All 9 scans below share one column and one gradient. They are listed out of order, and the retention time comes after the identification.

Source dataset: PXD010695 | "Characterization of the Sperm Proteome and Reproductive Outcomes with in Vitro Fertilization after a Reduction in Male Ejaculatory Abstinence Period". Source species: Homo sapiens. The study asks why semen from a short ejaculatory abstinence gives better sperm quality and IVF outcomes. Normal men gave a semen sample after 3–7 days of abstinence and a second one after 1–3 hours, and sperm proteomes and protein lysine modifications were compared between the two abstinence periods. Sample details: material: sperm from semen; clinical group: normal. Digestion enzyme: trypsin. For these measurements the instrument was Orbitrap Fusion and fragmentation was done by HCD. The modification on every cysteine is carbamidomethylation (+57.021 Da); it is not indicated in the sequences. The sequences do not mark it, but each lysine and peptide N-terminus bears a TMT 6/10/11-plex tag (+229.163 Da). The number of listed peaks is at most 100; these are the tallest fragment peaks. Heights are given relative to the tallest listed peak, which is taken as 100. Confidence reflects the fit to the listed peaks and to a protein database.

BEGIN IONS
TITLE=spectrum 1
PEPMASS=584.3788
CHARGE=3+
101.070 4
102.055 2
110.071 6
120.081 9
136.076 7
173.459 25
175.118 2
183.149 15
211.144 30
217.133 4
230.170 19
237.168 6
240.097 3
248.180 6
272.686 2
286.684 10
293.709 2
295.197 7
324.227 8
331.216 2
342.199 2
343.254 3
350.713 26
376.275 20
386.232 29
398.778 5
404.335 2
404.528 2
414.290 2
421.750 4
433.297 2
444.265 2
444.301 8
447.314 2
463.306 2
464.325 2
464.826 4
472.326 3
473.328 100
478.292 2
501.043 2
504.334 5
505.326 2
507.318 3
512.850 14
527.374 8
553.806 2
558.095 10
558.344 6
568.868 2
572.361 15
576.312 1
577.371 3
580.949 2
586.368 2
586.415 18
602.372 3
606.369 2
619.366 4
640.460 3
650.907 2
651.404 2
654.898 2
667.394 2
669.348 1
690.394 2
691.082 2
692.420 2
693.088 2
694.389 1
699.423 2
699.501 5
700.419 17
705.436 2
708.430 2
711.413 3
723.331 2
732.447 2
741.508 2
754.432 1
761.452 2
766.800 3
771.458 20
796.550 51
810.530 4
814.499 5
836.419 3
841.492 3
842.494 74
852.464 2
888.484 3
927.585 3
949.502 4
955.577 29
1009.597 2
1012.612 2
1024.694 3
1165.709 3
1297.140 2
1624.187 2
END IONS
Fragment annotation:
- 376.275: y1
- 473.328: y2
- 237.168: y2(2+)
- 586.415: y3
- 293.709: y3(2+)
- 699.501: y4
- 796.550: y5
- 398.778: y5(2+)
- 331.216: b1
- 444.301: b2
- 572.361: b3
- 700.419: b4
- 771.458: b5
- 842.494: b6
- 955.577: b7
- 1165.709: b9
- 754.432: b5-NH3
- 814.499: a6
- 927.585: a7
- 183.149: internal IP-CO
- 211.144: internal IP
- 324.227: internal IPL
- 101.070: Q immonium
- 230.170: whole tag
Call: TLQQAAIPLLPK
Confidence: 99%
Recorded at 29.8 min

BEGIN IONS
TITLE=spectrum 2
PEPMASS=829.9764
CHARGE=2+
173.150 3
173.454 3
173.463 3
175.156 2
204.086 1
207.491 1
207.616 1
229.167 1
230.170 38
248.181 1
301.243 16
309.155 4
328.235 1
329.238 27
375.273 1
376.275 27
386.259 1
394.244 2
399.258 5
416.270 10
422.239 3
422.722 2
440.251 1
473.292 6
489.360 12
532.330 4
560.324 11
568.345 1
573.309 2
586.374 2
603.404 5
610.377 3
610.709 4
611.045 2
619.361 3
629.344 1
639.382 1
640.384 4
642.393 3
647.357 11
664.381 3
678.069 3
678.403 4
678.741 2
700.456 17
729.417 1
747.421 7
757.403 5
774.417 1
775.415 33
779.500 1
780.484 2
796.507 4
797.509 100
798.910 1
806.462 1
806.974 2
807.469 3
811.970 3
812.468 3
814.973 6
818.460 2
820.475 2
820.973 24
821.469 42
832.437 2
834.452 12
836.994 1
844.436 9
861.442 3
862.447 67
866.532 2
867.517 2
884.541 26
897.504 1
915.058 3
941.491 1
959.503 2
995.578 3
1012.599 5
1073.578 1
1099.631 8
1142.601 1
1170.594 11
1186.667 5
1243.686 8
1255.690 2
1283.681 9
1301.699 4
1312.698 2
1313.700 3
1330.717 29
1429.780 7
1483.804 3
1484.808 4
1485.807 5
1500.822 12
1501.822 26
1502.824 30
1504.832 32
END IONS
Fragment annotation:
- 376.275: y1
- 489.360: y2
- 603.404: y3
- 700.456: y4
- 797.509: y5
- 884.541: y6
- 1012.599: y7
- 1099.631: y8
- 1186.667: y9
- 1243.686: y10
- 1330.717: y11
- 329.238: b1
- 416.270: b2
- 473.292: b3
- 560.324: b4
- 647.357: b5
- 775.415: b6
- 862.447: b7
- 959.503: b8
- 1170.594: b10
- 1283.681: b11
- 586.374: y3-NH3
- 780.484: y5-NH3
- 866.532: y6-H2O
- 867.517: y6-NH3
- 995.578: y7-NH3
- 1312.698: y11-H2O
- 1313.700: y11-NH3
- 629.344: b5-H2O
- 757.403: b6-H2O
- 844.436: b7-H2O
- 941.491: b8-H2O
- 301.243: a1
- 532.330: a4
- 619.361: a5
- 747.421: a6
- 834.452: a7
- 1142.601: a10
- 1255.690: a11
- 820.973: precursor-H2O(2+)
- 821.469: precursor-NH3(2+)
- 309.155: internal PPN
- 422.239: internal PPNL
- 230.170: whole tag
Call: VSGSSQSPPNLK
Confidence: 99%
Recorded at 17.4 min

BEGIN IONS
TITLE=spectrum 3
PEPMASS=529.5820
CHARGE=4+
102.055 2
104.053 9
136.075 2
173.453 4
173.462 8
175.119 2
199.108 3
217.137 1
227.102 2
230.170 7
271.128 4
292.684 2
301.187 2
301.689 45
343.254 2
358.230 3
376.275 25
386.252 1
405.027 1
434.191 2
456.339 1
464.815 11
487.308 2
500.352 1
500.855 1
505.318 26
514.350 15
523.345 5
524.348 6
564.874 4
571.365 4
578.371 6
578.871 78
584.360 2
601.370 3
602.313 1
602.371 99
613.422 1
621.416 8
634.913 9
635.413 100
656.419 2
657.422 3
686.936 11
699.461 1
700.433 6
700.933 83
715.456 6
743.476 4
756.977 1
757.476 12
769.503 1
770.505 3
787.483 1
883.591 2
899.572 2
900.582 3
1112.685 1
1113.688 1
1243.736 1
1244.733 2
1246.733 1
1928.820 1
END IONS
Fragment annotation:
- 376.275: y1
- 505.318: y2
- 602.371: y3
- 301.689: y3(2+)
- 715.456: y4
- 358.230: y4(2+)
- 343.254: b1
- 456.339: b2
- 571.365: b3
- 464.815: b4(2+)
- 514.350: b5(2+)
- 578.871: b6(2+)
- 635.413: b7(2+)
- 700.933: b8(2+)
- 757.476: b9(2+)
- 487.308: y2-H2O
- 584.360: y3-H2O
- 292.684: y3-H2O(2+)
- 199.108: internal PE-CO
- 227.102: internal PE
- 699.461: internal KVEL
- 102.055: E immonium
- 104.053: M immonium
- 230.170: whole tag
Call: LLDKVELMLPEK
Confidence: 99%
Recorded at 33.5 min

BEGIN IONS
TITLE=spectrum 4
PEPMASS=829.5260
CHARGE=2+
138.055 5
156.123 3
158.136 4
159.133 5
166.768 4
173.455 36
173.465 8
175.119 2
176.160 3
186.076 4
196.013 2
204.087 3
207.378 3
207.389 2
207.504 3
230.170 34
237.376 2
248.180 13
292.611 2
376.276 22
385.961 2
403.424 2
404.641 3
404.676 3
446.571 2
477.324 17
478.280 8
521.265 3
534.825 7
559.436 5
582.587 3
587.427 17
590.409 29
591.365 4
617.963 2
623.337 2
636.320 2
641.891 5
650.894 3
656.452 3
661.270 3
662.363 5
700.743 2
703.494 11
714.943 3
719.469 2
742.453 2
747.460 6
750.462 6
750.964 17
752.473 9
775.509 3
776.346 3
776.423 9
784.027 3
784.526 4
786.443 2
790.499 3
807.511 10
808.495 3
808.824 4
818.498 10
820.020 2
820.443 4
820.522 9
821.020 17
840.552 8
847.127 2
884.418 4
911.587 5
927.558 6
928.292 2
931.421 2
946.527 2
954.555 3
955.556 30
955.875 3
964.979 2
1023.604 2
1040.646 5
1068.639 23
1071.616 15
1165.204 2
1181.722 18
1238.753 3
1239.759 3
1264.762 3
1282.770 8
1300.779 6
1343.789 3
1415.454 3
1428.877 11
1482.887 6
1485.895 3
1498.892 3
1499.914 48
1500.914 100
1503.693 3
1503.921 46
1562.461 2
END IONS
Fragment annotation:
- 376.276: y1
- 477.324: y2
- 590.409: y3
- 703.494: y4
- 840.552: y5
- 911.587: y6
- 1071.616: y7
- 587.427: b1
- 747.460: b2
- 818.498: b3
- 955.556: b4
- 478.280: b4(2+)
- 1068.639: b5
- 534.825: b5(2+)
- 1181.722: b6
- 591.365: b6(2+)
- 1282.770: b7
- 641.891: b7(2+)
- 1264.762: b7-H2O
- 559.436: a1
- 719.469: a2
- 790.499: a3
- 927.558: a4
- 1040.646: a5
- 820.522: precursor-H2O(2+)
- 230.170: whole tag
- 821.020: precursor-H2O(2+) isotope
Call: KCAHILTK
Confidence: 99%
Recorded at 15.5 min

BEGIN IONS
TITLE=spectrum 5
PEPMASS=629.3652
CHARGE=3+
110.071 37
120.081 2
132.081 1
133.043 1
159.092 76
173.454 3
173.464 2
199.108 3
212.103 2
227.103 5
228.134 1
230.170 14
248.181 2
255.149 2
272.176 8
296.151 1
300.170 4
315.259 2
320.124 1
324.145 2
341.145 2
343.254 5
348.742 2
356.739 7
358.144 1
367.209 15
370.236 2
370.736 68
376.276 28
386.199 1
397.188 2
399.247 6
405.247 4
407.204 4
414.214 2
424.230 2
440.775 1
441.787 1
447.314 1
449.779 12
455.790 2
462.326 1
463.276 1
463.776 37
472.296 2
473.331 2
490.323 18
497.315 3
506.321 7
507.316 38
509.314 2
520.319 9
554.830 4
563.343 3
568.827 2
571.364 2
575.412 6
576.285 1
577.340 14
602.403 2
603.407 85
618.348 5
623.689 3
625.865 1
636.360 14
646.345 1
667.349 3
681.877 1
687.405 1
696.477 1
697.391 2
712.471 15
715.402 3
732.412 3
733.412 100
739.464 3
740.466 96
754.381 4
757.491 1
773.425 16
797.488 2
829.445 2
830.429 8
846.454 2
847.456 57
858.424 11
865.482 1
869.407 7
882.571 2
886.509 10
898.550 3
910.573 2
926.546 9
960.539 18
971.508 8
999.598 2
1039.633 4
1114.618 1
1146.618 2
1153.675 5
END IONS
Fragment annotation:
- 376.276: y1
- 507.316: y2
- 636.360: y3
- 733.412: y4
- 367.209: y4(2+)
- 847.456: y5
- 424.230: y5(2+)
- 960.539: y6
- 1146.618: y7
- 343.254: b1
- 490.323: b2
- 603.407: b3
- 740.466: b4
- 370.736: b4(2+)
- 926.546: b5
- 463.776: b5(2+)
- 1039.633: b6
- 520.319: b6(2+)
- 1153.675: b7
- 577.340: b7(2+)
- 625.865: b8(2+)
- 618.348: y3-H2O
- 715.402: y4-H2O
- 829.445: y5-H2O
- 830.429: y5-NH3
- 568.827: b7-NH3(2+)
- 681.877: b9-NH3(2+)
- 315.259: a1
- 462.326: a2
- 575.412: a3
- 712.471: a4
- 898.550: a5
- 623.689: precursor-NH3(3+)
- 199.108: internal PE-CO
- 212.103: internal NP
- 227.103: internal PE
- 228.134: internal IN
- 272.176: internal WI-CO
- 296.151: internal HW-CO
- 300.170: internal WI
- 324.145: internal HW
- 341.145: internal NPE
- 358.144: internal PEM
- 414.214: internal WIN
- 110.071: H immonium
- 120.081: F immonium
- 159.092: W immonium
- 230.170: whole tag
Call: LFLHWINPEMK
Confidence: 99%
Recorded at 33.0 min

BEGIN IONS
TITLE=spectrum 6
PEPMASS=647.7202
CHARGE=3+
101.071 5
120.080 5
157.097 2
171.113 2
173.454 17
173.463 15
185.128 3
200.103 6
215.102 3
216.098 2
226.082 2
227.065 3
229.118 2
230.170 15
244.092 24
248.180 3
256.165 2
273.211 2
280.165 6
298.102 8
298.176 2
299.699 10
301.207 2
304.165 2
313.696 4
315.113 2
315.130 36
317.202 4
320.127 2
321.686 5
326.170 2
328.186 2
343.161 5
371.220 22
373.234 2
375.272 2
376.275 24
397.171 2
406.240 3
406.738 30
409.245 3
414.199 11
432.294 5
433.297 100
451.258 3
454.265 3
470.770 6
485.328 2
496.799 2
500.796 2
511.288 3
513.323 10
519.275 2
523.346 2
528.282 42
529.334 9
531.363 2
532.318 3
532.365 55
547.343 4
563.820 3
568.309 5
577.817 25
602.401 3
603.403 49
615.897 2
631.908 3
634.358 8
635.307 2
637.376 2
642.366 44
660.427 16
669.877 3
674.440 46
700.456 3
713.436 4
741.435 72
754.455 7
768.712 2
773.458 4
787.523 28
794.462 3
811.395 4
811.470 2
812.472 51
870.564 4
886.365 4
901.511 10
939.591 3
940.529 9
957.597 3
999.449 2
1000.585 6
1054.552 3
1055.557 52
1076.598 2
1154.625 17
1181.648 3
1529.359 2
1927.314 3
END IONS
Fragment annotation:
- 376.275: y1
- 433.297: y2
- 532.365: y3
- 603.403: y4
- 674.440: y5
- 787.523: y6
- 317.202: b1
- 513.323: b3
- 642.366: b4
- 741.435: b5
- 812.472: b6
- 940.529: b7
- 1055.557: b8
- 1154.625: b9
- 794.462: b6-H2O
- 485.328: a3
- 713.436: a5
- 157.097: internal VG
- 171.113: internal VA
- 185.128: internal LA
- 200.103: internal AQ
- 215.102: internal DV
- 216.098: internal QD-CO
- 229.118: internal VE
- 244.092: internal QD
- 256.165: internal LAA
- 315.130: internal AQD
- 326.170: internal PVE
- 328.186: internal VEV
- 343.161: internal QDV
- 414.199: internal VAQD
- 101.071: Q immonium
- 230.170: whole tag
Call: SPVEVAQDVLAAVGK
Confidence: 99%
Recorded at 36.9 min

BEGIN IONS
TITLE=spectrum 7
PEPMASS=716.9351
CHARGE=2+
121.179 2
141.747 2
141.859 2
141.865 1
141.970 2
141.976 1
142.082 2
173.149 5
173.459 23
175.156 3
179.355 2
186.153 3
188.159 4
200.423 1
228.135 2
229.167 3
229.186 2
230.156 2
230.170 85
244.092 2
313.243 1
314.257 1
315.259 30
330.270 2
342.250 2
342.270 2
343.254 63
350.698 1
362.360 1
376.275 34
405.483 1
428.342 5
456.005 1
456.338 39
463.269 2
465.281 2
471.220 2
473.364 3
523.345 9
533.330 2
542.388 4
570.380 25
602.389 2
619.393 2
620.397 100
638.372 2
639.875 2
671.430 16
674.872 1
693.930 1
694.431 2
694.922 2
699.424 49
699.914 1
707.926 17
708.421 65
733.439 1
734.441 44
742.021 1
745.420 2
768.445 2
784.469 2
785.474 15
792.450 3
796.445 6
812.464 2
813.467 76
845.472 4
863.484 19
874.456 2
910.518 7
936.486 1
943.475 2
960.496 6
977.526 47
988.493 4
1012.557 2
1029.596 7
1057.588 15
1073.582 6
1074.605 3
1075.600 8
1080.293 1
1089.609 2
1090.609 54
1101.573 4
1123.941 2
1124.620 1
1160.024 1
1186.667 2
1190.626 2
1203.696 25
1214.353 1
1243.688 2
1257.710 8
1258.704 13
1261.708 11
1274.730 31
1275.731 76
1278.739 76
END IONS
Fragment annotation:
- 376.275: y1
- 523.345: y2
- 620.397: y3
- 734.441: y4
- 863.484: y5
- 977.526: y6
- 1090.609: y7
- 343.254: b1
- 456.338: b2
- 570.380: b3
- 699.424: b4
- 813.467: b5
- 910.518: b6
- 1057.588: b7
- 602.389: y3-H2O
- 845.472: y5-H2O
- 960.496: y6-NH3
- 1073.582: y7-NH3
- 796.445: b5-NH3
- 315.259: a1
- 428.342: a2
- 542.388: a3
- 671.430: a4
- 785.474: a5
- 1029.596: a7
- 707.926: precursor-H2O(2+)
- 708.421: precursor-NH3(2+)
- 228.135: internal LN
- 244.092: internal NE
- 471.220: internal LNEN
- 230.170: whole tag
Call: LLNENPFK
Confidence: 99%
Recorded at 28.4 min

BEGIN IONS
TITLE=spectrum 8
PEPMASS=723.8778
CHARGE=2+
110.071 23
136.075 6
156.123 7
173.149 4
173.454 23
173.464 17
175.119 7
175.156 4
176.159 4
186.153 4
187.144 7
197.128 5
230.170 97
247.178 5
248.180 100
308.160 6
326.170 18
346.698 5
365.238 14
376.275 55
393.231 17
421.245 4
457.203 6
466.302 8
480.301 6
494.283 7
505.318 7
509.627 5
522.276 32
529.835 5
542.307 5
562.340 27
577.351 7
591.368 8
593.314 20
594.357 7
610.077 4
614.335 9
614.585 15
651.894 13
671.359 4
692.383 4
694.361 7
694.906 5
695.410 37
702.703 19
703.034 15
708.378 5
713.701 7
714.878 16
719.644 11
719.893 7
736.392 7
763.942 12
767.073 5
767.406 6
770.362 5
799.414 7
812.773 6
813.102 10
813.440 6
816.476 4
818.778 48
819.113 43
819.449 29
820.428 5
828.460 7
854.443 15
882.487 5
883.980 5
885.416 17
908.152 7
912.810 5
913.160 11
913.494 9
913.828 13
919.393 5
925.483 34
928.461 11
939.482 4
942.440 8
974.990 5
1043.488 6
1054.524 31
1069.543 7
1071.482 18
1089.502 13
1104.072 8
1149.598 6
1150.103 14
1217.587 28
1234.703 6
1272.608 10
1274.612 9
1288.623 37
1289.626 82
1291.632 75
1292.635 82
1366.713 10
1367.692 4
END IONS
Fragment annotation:
- 376.275: y1
- 505.318: y2
- 562.340: y3
- 854.443: y5
- 925.483: y6
- 1054.524: y7
- 393.231: b1
- 522.276: b2
- 593.314: b3
- 885.416: b5
- 942.440: b6
- 1071.482: b7
- 708.378: y4-NH3
- 365.238: a1
- 494.283: a2
- 1043.488: a7
- 714.878: precursor-H2O(2+)
- 136.075: Y immonium
- 230.170: whole tag
Call: YEAEYGEK
Confidence: 99%
Recorded at 18.3 min

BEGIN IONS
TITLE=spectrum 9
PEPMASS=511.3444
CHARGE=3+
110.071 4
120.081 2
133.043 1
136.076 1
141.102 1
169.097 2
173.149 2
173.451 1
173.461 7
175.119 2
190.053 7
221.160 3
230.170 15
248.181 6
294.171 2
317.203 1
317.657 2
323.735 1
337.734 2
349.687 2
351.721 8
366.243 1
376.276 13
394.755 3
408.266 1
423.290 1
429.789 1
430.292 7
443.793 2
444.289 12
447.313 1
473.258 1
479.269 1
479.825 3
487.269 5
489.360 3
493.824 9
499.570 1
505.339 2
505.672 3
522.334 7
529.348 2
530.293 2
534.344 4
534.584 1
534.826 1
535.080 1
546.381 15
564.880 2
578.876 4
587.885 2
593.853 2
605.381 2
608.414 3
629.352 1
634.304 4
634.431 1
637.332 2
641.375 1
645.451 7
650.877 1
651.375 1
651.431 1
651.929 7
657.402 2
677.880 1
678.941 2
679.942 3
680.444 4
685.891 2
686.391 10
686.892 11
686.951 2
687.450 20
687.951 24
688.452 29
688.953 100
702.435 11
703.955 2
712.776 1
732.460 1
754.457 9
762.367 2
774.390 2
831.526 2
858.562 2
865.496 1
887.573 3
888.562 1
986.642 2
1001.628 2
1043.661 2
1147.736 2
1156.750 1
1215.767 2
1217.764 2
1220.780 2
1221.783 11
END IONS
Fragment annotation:
- 376.276: y1
- 489.360: y2
- 546.381: y3
- 645.451: y4
- 858.562: y7
- 608.414: y8(2+)
- 317.203: b1
- 337.734: b2(2+)
- 366.243: b3(2+)
- 394.755: b4(2+)
- 887.573: b5
- 444.289: b5(2+)
- 986.642: b6
- 493.824: b6(2+)
- 1043.661: b7
- 522.334: b7(2+)
- 1156.750: b8
- 578.876: b8(2+)
- 505.339: precursor-H2O(3+)
- 505.672: precursor-NH3(3+)
- 230.170: whole tag
Call: SKGGVVGIK
Confidence: 99%
Recorded at 18.2 min